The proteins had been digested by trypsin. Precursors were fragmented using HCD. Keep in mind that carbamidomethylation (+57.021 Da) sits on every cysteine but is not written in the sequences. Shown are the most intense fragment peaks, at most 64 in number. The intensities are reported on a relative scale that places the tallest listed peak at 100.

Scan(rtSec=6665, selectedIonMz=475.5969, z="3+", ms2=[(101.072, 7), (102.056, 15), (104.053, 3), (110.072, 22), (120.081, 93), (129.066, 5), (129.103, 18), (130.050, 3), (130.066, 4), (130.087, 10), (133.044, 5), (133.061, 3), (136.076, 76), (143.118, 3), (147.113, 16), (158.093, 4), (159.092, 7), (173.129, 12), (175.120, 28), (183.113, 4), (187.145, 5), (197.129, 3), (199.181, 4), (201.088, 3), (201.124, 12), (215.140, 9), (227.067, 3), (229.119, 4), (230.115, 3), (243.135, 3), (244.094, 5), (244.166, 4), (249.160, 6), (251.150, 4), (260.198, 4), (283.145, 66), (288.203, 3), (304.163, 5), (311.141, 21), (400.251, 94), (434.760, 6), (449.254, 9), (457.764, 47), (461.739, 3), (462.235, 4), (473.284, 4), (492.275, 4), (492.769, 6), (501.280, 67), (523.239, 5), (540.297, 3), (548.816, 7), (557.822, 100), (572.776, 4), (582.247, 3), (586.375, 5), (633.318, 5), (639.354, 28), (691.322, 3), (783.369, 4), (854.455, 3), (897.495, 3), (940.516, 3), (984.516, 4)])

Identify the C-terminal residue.
Arginine (R).

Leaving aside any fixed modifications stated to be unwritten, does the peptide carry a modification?
Affirmative: deamidation on N5.

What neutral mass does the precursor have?
It is 1423.769 Da, since (m/z − 1.00728) × 3 gives that value.

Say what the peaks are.
101.07 Q immonium, 120.08 F immonium, 136.08 Y immonium, 158.09 y1-17, 173.13 int LS-28, 175.12 y1, 183.11 int LS-18, 201.12 int LS, 283.15 a2, 311.14 b2, 400.25 y7^2+, 449.25 y8-17^2+, 457.76 y8^2+, 473.28 y4, 492.28 y9-18^2+, 492.77 y9-17^2+, 501.28 y9^2+, 548.82 y10-18^2+, 557.82 y10^2+, 586.38 y5, 639.35 y11^2+, 897.50 y8-17

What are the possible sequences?
FYLSN[Deamidated]GRIQAVR (confidence 99%)

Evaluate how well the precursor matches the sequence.
The calculated m/z is 475.5930, so the error is +8.2 ppm.

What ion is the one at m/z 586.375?
m/z 586.375 is labelled y5, which refers to the last 5 residues (IQAVR), charge 1+.

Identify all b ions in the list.
b2.